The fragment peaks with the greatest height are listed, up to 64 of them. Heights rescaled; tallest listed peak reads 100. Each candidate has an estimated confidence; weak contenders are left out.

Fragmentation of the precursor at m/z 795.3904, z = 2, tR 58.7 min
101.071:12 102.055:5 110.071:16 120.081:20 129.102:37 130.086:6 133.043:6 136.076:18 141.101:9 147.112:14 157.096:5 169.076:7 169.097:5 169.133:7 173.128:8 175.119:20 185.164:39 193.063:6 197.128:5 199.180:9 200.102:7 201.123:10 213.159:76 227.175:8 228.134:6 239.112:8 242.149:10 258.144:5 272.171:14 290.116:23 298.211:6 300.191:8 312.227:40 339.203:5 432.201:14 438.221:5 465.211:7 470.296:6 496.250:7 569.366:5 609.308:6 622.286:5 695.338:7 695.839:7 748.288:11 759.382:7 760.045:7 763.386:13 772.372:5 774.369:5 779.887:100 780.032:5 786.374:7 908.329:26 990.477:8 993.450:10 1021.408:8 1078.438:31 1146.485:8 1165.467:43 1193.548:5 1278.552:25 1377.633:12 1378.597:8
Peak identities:
175.119 y1 +R
272.171 y2 +P
432.201 y3 +C(+57.02)
908.329 y7
1021.408 y8 +L
1078.438 y9 +G
1165.467 y10 +S
1278.552 y11 +L
1377.633 y12 +V
213.159 b2 +VI
312.227 b3 +V
569.366 b6 +LSG
185.164 a2
173.128 int. LS-CO
201.123 int. LS
258.144 int. LSG
300.191 int. VLS
133.043 Imm-C(cam)
Leading candidate: VIVLSGLC(+57.02)SNDC(+57.02)PR
Estimated confidence: 99%
Modifications: carbamidomethylation on C8 and carbamidomethylation on C12
Theoretical neutral mass: 1588.7701 Da
Mass error: -2.5 ppm
Matched intensity: 44%
Bonds covered: 9 of 13
Protein: T-cell immunomodulatory protein (ITFG1, Q8TB96)
Residues: 442-455
Organism: Homo sapiens
Order not shown by the fragments: V1-I2, C8-D11

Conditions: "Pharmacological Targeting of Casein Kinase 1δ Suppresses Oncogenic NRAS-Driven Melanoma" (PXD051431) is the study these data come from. Sample: Homo sapiens. The sample: material: cells; treatment: bait: FLAG-S-USP46; extract: tandem affinity purification (anti-FLAG then S-protein). The protease here was trypsin. The peptide ions were fragmented by HCD; the mass spectrometer was Q Exactive.